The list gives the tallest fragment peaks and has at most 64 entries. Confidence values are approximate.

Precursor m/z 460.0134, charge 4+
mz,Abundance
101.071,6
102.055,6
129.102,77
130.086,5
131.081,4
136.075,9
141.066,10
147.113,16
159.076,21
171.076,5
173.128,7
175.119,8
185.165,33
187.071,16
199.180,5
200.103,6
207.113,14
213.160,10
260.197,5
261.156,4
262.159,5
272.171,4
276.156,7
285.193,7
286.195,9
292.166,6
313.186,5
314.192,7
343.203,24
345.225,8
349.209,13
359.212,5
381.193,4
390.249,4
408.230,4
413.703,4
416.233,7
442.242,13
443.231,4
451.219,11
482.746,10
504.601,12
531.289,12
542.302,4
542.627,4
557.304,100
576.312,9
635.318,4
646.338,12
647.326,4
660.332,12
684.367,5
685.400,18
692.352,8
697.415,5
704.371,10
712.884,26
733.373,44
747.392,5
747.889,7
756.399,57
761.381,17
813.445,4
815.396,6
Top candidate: VILSGGQEKIDKRHEK (high, 99%)
Mods: none
Formula: C79H137N25O25
Precursor error: +1.5 ppm
Cleavages seen: 8 of 15
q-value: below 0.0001
From protein: Carboxyl transferase (Amuc_0201, B2UM96)
Residues: 18-33
Taxon: Akkermansia muciniphila
Measured neutral mass: 1836.024 Da
Peak assignments: y1 147.113, y2 276.156, y3++ 207.113, y5 697.415, y5++ 349.209, y11++ 684.367, y12++ 712.884, y13++ 756.399, y13+++ 504.601, y14+++ 542.302, b2 213.160, y1-H2O 129.102, y1-NH3 130.086, y12-NH3++ 704.371, y13-H2O++ 747.392, y13-NH3++ 747.889, a2 185.165, imm(Q) 101.071, imm(E) 102.055

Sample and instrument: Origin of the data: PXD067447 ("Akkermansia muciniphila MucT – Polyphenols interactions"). Biological source: Akkermansia muciniphila ATCC BAA-835. Sample details: strain: MucT (ATCC BAA-835); material: cells; medium: basal medium; treatment: vehicle control; time: 12 h. The protease used was trypsin. Run on Orbitrap Exploris 480, fragmented with HCD.